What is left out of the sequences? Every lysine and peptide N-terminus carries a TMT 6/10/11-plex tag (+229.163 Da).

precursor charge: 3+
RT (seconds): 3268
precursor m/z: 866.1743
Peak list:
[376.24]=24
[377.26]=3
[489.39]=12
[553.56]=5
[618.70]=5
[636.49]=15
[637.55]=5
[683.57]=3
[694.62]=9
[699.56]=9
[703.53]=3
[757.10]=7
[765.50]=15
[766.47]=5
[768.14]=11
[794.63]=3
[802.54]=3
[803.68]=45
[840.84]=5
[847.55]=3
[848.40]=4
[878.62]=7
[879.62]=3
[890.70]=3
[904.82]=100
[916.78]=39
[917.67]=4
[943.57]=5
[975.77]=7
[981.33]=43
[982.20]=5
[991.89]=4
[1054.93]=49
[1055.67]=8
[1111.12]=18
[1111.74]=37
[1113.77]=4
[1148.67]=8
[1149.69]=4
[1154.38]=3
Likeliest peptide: GVYVQASTLGSLEALLEFLK 90%
Modified residues: only the fixed ones
Molecular formula: C115[13C]8H200N24[15N]2O34
Explained intensity: 59%
Backbone bonds with an ion: 10 of 19
Order not shown by the fragments: G1-A6, S7-L9, G10-L12
Ions assigned: 376.24 -> y1, 489.39 -> y2, 636.49 -> y3, 765.50 -> y4, 878.62 -> y5, 847.55 -> b6, 1148.67 -> b9, 703.53 -> b12^2, 768.14 -> b13^2, 803.68 -> b14^2, 916.78 -> b16^2, 981.33 -> b17^2, 1054.93 -> b18^2, 1111.12 -> b19^2, 694.62 -> b12-18^2, 794.63 -> b14-18^2, 377.26 -> y1 iso1, 637.55 -> y3 iso1, 766.47 -> y4 iso1, 879.62 -> y5 iso1, 1149.69 -> b9 iso1

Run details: Sample species: Homo sapiens. The study examines which biological processes MYDGF regulates in lung cells, following its identification as a candidate regulator in EGFR wild-type lung adenocarcinoma. Cells from a normal lung fibroblast line, an EGFR wild-type and an EGFR-mutant adenocarcinoma line were treated with control or MYDGF siRNA and compared by TMT 6-plex proteomics. All six runs are strong cation exchange fractions of one pooled TMT mix. Enzymatic digestion was performed using trypsin. Fragment spectra were generated by CID and measured on Orbitrap Fusion Lumos. Fragments were measured at unit resolution, so match them within 0.5 m/z.